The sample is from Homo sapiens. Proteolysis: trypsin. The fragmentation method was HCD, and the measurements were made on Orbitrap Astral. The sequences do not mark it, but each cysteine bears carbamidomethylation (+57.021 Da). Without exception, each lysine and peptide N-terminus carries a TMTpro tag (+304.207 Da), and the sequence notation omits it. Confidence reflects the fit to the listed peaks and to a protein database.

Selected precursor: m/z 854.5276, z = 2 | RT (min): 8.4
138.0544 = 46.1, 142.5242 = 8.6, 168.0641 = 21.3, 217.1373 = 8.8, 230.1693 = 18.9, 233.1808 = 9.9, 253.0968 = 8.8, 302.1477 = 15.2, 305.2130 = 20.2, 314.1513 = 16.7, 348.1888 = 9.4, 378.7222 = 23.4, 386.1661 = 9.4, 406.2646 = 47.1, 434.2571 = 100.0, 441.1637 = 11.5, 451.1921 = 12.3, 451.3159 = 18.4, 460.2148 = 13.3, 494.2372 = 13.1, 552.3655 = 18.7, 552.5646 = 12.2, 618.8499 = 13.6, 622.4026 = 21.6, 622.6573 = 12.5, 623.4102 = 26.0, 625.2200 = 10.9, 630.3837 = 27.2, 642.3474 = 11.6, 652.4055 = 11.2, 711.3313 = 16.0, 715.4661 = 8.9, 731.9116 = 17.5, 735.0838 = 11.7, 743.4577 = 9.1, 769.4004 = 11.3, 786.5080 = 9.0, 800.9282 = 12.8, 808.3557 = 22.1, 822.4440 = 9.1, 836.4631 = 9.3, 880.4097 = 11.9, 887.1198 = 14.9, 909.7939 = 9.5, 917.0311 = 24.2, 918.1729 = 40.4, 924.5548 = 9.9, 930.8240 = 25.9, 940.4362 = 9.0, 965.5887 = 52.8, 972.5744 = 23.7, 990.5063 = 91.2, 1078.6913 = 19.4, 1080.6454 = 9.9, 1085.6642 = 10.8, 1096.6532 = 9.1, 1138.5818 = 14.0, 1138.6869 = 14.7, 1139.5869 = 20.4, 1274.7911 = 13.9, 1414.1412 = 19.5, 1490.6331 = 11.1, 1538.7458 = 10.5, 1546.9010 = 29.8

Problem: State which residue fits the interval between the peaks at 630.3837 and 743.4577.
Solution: Between the peaks lies a gap of 113.0740, matching leucine or isoleucine (L/I), for which the residue mass is 113.0841.

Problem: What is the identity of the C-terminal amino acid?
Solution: K, that is, lysine.

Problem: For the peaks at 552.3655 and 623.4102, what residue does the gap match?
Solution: Between the peaks lies a gap of 71.0447, matching alanine (A), for which the residue mass is 71.0371.

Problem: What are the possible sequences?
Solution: EPVLSAAIATK
Match confidence: 0.99

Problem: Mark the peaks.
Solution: 305.2130: cleaved tag, 406.2646: a1, 434.2571: b1, 451.3159: y1, 552.3655: y2, 623.4102: y3, 630.3837: b3, 715.4661: a4, 743.4577: b4, 965.5887: y7, 972.5744: b7, 1078.6913: y8, 1085.6642: b8, 1138.6869: b9-H2O, 1274.7911: y10

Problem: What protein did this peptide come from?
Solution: Choline/ethanolamine kinase (CHKB, Q9Y259), residues 160 to 170.

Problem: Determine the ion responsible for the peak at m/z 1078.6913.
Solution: The peak at m/z 1078.6913 is y8: the last 8 residues (LSAAIATK), charge 1+.

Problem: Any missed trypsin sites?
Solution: None were missed.

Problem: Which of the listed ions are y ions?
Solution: y1, y2, y3, y7, y8 and y10.